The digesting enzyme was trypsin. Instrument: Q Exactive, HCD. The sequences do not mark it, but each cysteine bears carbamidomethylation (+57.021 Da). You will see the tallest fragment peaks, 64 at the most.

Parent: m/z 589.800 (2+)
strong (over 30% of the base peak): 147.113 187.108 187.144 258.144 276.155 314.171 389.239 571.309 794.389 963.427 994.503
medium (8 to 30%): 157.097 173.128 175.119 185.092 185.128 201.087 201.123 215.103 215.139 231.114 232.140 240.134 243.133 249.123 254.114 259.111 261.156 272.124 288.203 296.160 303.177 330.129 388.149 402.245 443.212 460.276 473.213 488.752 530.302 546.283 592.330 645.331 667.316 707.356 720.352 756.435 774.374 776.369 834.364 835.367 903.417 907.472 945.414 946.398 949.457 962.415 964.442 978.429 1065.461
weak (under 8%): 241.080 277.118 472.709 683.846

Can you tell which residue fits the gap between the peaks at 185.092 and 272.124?
A residue mass of 87.032, that of serine (S), matches the observed gap of 87.032.

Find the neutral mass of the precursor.
M = (m/z − 1.00728) × 2 = 1177.585 Da.

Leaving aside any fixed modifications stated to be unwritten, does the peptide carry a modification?
Negative.

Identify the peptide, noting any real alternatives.
  SPSLSDSTSAVK (99%)

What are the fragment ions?
147.113,y1
157.097,a2
185.092,b2
240.134,int(SAV-H2O)
254.114,b3-H2O
258.144,int(SAV)
272.124,b3
488.752,y10-H2O²⁺
546.283,y11²⁺
592.330,y6
707.356,y7
794.389,y8
907.472,y9
994.503,y10

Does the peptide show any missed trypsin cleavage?
None were missed.